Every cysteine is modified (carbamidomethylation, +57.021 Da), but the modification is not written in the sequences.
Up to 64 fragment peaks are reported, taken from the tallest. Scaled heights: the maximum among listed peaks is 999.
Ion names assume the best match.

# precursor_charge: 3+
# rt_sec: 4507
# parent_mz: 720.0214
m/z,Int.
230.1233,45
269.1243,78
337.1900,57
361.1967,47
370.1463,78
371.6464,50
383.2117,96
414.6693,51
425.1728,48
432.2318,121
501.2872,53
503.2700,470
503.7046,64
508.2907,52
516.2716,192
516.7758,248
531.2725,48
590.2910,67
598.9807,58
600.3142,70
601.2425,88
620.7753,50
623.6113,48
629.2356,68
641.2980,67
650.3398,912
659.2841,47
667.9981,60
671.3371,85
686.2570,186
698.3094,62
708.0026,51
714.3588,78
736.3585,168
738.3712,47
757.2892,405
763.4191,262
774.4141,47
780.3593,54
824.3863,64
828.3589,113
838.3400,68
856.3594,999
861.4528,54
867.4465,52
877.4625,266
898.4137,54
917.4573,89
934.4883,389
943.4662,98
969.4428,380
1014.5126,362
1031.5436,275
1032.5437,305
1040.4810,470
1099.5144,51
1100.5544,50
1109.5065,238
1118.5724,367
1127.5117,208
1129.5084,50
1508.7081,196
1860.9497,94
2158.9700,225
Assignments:
- 361.1967: y2
- 432.2318: y3
- 503.2700: y4
- 650.3398: y5
- 763.4191: y6
- 877.4625: y7
- 934.4883: y8
- 1031.5436: y9
- 516.2716: y9++
- 1118.5724: y10
- 629.2356: b5
- 686.2570: b6
- 757.2892: b7
- 856.3594: b8
- 969.4428: b9
- 1040.4810: b10
- 1127.5117: b11
- 641.2980: b13++
- 698.3094: b14++
- 1508.7081: b15
- 917.4573: y8-NH3
- 1014.5126: y9-NH3
- 1100.5544: y10-H2O
- 370.1463: b7-H2O++
- 838.3400: b8-H2O
- 1109.5065: b11-H2O
- 601.2425: a5
- 828.3589: a8
- 1099.5144: a11
- 269.1243: PGN internal
- 600.3142: PGNLFA internal
- 516.7758: y9++ isotope
- 1032.5437: y9 isotope
Likeliest peptide: TCETHGAVLASPGNLFAAWR - 99%
Theoretical neutral mass: 2157.0426 Da | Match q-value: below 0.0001 | Protein: Versican core protein (vcanb, A0ABM3CH16) | Location: 277-296

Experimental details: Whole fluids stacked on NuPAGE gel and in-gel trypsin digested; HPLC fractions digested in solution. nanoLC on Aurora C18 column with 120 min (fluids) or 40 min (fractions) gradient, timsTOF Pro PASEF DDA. Proteins were subjected to digestion with trypsin. For these measurements the instrument was timsTOF Pro.